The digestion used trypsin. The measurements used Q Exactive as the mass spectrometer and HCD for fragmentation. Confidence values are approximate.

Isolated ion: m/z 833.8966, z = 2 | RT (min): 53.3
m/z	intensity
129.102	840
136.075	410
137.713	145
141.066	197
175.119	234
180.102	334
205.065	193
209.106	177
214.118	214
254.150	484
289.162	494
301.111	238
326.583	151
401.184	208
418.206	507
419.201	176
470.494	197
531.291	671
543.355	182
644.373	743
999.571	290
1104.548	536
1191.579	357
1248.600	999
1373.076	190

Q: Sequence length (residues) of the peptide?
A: The peptide is 15 residues long.

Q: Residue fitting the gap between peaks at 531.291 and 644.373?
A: The residue matching the gap of 113.082 is leucine or isoleucine (L/I), residue mass 113.084.

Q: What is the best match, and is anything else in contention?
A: ASLM[Oxidation]GSSC[Carbamidomethyl]NVIIENR (99%)

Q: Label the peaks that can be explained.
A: 141.066 = b2-18; 175.119 = y1; 205.065 = int M[Oxidation]G; 214.118 = int NV; 254.150 = b3-18; 289.162 = y2; 401.184 = b4-18; 418.206 = y3; 419.201 = b4; 531.291 = y4; 644.373 = y5; 1104.548 = y9; 1191.579 = y10; 1248.600 = y11

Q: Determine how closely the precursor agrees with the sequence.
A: m/z calculated: 833.8980. Resulting error: -1.7 ppm.

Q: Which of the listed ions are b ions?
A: b4.

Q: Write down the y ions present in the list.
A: y1, y2, y3, y4, y5, y9, y10 and y11.

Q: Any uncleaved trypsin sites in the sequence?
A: No.